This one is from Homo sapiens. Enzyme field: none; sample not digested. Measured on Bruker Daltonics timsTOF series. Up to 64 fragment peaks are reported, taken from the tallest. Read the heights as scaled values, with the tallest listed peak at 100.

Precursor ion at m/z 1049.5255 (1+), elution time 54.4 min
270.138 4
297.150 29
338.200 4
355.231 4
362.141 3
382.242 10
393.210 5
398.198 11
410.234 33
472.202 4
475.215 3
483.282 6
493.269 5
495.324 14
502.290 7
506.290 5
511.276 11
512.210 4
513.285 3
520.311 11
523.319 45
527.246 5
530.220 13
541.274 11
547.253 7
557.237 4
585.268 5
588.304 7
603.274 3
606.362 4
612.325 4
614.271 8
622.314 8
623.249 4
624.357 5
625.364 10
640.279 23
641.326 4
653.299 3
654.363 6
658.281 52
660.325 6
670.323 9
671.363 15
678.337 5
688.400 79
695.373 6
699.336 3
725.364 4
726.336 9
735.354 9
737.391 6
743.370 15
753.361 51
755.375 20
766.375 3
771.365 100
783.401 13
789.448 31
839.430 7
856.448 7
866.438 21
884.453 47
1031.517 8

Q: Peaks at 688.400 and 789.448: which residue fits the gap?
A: The distance between the peaks is 101.048, which fits the residue mass of threonine (T), 101.048.

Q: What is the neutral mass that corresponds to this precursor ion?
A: A neutral mass of 1048.518 Da follows from (m/z − 1.00728) × 1.

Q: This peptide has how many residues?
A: 9 residues in total.

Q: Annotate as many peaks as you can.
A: y4 = 520.311 | y6 = 688.400 | y7 = 789.448 | b3 = 362.141 | b5 = 530.220 | b6 = 658.281 | b7 = 771.365 | b8 = 884.453 | y6-NH3 = 671.363 | b5-H2O = 512.210 | b6-H2O = 640.279 | b7-H2O = 753.361 | b8-H2O = 866.438 | a7 = 743.370 | a8 = 856.448 | precursor-H2O = 1031.517 | internal-PAQ = 297.150 | internal-QLL = 355.231 | internal-TPAQ = 398.198 | internal-PAQL = 410.234 | internal-PAQLL = 523.319

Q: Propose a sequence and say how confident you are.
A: METPAQLLF (99%)

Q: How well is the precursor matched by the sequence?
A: The theoretical m/z is 1049.5336, which gives an error of -7.7 ppm.

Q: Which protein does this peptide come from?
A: Immunoglobulin kappa variable 3D-20 (IGKV3D-20, A0A0C4DH25), residues 1 to 9; number of other genes with the same peptide: 1.